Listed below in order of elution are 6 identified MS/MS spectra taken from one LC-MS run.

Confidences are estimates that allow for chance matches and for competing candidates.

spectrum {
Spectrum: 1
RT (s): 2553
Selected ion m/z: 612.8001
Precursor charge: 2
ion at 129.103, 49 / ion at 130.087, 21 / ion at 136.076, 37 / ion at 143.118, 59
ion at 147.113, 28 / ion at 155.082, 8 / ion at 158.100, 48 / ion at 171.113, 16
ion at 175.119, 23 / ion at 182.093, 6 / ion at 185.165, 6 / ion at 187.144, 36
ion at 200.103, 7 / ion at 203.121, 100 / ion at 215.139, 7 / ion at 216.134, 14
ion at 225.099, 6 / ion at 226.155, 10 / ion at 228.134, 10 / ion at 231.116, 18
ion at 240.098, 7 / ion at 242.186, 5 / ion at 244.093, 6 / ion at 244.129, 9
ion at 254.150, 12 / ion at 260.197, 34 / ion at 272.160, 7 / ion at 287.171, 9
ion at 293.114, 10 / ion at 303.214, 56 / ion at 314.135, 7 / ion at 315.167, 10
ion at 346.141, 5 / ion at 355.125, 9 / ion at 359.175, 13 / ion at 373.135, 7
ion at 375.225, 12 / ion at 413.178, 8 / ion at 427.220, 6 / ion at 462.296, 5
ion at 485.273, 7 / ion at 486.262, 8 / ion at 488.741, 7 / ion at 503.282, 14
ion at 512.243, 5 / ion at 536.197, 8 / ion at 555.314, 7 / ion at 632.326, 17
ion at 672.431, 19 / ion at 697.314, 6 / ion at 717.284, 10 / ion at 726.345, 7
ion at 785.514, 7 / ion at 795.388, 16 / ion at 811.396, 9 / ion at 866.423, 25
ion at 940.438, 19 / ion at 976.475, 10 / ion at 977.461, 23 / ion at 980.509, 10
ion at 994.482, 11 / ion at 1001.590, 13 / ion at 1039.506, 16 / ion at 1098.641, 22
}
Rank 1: MVQAYEQN[+0.9840]LK
ID confidence: 99%
Close rivals: nothing close
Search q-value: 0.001
Fragment assignments: {"y1-H2O": 129.103, "y1-NH3": 130.087, "imm(Y)": 136.076, "y1": 147.113, "a2": 203.121, "b2": 231.116, "y2-H2O": 242.186, "y2": 260.197, "internal-EQN[+0.9840]-H2O": 355.125, "b3": 359.175, "internal-EQN[+0.9840]": 373.135, "y3": 375.225, "y4-H2O": 485.273, "y8-H2O^2": 488.741, "y4": 503.282, "internal-YEQN[+0.9840]": 536.197, "y5": 632.326, "y6": 795.388, "y7": 866.423, "y8-H2O": 976.475, "y8-NH3": 977.461, "y8": 994.482}

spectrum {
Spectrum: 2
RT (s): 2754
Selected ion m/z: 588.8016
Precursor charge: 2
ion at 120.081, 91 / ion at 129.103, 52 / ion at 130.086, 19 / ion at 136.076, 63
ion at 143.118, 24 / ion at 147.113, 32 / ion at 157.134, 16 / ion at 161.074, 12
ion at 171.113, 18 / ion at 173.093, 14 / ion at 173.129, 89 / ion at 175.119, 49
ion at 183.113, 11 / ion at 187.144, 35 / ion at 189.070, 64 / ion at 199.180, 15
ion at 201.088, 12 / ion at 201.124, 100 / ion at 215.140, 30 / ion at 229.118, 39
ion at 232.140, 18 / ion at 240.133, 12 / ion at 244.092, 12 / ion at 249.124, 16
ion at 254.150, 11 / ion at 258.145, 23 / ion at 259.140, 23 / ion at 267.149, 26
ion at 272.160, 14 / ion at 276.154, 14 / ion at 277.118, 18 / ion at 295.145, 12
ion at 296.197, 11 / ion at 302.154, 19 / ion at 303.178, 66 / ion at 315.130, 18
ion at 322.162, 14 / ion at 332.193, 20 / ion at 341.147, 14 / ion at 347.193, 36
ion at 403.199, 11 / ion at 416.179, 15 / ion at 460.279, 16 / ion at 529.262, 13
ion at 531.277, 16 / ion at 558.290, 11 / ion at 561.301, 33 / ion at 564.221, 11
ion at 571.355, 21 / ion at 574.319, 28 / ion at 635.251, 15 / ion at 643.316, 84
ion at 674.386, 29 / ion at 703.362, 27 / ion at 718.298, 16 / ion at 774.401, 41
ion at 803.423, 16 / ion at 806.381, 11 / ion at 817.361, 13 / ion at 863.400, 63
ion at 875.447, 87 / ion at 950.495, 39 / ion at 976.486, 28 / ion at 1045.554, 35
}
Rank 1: MGITAENIAEK
ID confidence: 90%
Close rivals: MGITAENLAEK, probability 5%
The I/L forms fit the peaks equally well.
Fragment assignments under the best match: {"y1-H2O": 129.103, "y1-NH3": 130.086, "y1": 147.113, "a2": 161.074, "b2": 189.070, "internal-GIT-H2O": 254.150, "y2-H2O": 258.145, "internal-GIT": 272.160, "y2": 276.154, "b3": 302.154, "internal-AEN": 315.130, "y3": 347.193, "b4": 403.199, "internal-TAEN": 416.179, "y4": 460.279, "y5": 574.319, "y6": 703.362, "y7": 774.401, "y8": 875.447, "y10": 1045.554}

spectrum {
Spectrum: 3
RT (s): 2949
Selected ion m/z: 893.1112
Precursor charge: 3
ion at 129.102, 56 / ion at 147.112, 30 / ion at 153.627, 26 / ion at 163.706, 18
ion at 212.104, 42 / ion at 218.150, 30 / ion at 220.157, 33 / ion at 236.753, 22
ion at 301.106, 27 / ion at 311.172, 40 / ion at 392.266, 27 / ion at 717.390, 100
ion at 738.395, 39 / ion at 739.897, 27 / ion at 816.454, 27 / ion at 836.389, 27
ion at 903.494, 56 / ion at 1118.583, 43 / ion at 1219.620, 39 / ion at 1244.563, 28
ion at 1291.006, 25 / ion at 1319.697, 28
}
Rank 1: NPVDTSDKSQDGIVTSQSVGASQQVK selected as M+2
ID confidence: 90%
Close rivals: nothing close
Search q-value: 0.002
Fragment assignments: {"y1-H2O": 129.102, "y1": 147.112, "b2": 212.104, "b3": 311.172, "y7": 717.390, "y8": 816.454, "y9": 903.494, "y11": 1118.583, "y12": 1219.620, "b12": 1244.563}

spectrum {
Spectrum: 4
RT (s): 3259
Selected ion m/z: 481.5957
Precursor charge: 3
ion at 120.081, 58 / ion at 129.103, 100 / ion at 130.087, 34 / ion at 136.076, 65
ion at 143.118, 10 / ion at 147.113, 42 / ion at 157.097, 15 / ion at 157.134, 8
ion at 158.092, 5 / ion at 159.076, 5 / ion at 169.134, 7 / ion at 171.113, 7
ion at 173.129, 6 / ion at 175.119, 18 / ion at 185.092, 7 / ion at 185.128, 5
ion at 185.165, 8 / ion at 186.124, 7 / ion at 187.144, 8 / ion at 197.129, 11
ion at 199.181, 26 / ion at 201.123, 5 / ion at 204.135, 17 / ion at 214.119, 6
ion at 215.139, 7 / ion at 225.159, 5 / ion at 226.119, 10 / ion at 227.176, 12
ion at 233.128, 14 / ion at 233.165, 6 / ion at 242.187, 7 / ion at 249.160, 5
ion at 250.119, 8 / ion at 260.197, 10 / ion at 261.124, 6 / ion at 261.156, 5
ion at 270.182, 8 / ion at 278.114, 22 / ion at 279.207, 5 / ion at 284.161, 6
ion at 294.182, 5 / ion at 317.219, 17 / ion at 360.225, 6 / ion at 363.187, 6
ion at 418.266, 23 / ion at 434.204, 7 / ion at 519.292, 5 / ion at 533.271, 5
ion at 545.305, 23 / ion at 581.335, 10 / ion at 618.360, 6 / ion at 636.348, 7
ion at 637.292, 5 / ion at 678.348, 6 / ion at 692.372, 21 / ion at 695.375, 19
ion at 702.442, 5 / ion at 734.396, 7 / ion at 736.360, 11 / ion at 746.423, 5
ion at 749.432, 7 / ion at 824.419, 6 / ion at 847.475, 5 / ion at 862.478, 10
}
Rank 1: IKYNVENYTGLK selected as M+1
ID confidence: 99%
Close rivals: nothing close
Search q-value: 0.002
Fragment assignments: {"y1-H2O": 129.103, "y1-NH3": 130.087, "imm(Y)": 136.076, "y1": 147.113, "y4-NH3^2": 201.123, "b2-NH3": 225.159, "b2": 242.187, "y2": 260.197, "y3": 317.219, "y4": 418.266, "b4": 519.292, "y5": 581.335, "b5": 618.360, "y6-NH3": 678.348, "y6": 695.375, "y7": 824.419}

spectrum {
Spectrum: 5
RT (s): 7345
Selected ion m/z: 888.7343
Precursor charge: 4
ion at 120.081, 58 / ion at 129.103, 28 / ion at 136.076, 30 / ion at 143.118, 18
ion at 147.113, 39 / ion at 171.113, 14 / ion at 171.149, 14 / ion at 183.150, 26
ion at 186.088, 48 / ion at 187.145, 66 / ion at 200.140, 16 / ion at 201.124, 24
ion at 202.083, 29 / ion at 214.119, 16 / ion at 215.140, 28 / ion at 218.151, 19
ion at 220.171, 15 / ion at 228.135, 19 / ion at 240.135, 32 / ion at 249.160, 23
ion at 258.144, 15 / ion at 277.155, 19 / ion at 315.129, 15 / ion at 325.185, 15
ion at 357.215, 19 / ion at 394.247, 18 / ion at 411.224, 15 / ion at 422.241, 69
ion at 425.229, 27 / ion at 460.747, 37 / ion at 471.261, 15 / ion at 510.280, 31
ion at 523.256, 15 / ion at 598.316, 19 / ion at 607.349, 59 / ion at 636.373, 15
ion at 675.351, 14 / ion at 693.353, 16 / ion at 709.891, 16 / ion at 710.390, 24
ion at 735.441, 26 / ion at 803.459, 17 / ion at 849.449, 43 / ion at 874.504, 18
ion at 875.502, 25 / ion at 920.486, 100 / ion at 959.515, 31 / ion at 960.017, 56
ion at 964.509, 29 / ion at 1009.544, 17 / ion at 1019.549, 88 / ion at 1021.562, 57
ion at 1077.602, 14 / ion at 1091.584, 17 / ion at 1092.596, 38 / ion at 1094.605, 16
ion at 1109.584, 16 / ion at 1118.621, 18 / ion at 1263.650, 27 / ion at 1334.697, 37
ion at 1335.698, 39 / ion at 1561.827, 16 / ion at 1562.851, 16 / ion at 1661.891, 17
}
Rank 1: TIPPGGIPSSVGAVVSNVGTVVNIADAINDKPVTYK selected as M+2
ID confidence: 85%
Close rivals: something else, probability 15%
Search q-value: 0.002
Fragment assignments: {"y1-H2O": 129.103, "imm(Y)": 136.076, "y1": 147.113, "a2": 187.145, "b2": 215.140, "internal-GGI": 228.135, "internal-VGT-H2O": 240.135, "internal-VGT": 258.144, "internal-PGGI": 325.185, "internal-AVVS": 357.215, "y3": 411.224, "internal-PPGGI": 422.241, "y5": 607.349, "b7": 636.373, "y6": 735.441, "y18^2": 959.515, "y18^2 M+1": 960.017, "y8": 964.509, "y9": 1077.602, "y21^2": 1109.584, "y11": 1263.650, "y12": 1334.697, "y12 M+1": 1335.698, "y14": 1561.827, "y32-NH3^2": 1562.851}

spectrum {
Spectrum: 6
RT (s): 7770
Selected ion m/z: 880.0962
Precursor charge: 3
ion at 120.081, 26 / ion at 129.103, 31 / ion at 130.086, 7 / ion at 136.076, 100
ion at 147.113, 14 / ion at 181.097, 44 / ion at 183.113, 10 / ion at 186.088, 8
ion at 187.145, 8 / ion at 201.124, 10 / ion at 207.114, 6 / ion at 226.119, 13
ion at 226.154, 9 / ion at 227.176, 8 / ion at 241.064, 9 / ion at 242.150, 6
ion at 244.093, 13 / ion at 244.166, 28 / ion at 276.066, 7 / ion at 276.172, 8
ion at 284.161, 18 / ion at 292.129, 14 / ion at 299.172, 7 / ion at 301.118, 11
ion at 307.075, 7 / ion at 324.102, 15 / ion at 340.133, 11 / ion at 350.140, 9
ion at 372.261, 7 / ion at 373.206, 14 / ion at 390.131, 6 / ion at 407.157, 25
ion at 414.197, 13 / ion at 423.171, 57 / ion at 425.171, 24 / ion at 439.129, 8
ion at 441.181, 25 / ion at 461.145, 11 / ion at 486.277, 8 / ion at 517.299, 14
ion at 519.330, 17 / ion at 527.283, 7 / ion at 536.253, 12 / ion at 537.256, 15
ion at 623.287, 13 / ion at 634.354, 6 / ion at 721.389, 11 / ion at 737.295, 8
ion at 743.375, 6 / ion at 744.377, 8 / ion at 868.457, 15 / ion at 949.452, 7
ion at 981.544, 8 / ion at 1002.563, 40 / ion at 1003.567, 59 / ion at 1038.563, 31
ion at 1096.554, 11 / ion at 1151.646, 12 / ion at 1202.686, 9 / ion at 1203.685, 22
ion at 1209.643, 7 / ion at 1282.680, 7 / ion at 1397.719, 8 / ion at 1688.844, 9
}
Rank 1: YC[+57.0215]DGQILVYQDMLGLFSDFKPK selected as M+1
ID confidence: 99%
Close rivals: nothing close
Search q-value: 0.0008
Fragment assignments: {"imm(F)": 120.081, "y1-H2O": 129.103, "y1-NH3": 130.086, "imm(Y)": 136.076, "y1": 147.113, "y2-H2O": 226.154, "y2": 244.166, "internal-GQI": 299.172, "internal-DGQ": 301.118, "b2": 324.102, "y3": 372.261, "internal-YQD": 407.157, "internal-DGQI": 414.197, "b3": 439.129, "internal-C[+57.0215]DGQ": 461.145, "y4": 519.330, "y5": 634.354, "y6": 721.389, "b6": 737.295, "y7": 868.457, "b8": 949.452, "y8": 981.544, "y9": 1038.563, "y10": 1151.646, "y11": 1282.680, "y12": 1397.719, "y14": 1688.844}

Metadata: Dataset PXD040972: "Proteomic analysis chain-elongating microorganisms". A chain-elongating enrichment culture dominated by Clostridium kluyveri was grown in batch bioreactors with ethanol as the only substrate (or with added acetate or butyrate) to test whether the catabolic stoichiometry shifts, for example to direct ethanol-to-hexanoate conversion. Whole-cell shotgun proteomics compared biomass from the inoculum with samples taken at the start of later metabolic phases of the ethanol-only batch, each injected in technical replicate. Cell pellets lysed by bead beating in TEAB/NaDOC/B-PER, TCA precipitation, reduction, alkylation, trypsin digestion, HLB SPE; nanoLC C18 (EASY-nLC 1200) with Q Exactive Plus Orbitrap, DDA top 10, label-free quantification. Sample details: organism: Clostridium kluyveri-dominated enrichment culture; material: cell pellet; medium: mineral medium. Proteolysis was carried out with trypsin. MS/MS fragmentation: HCD.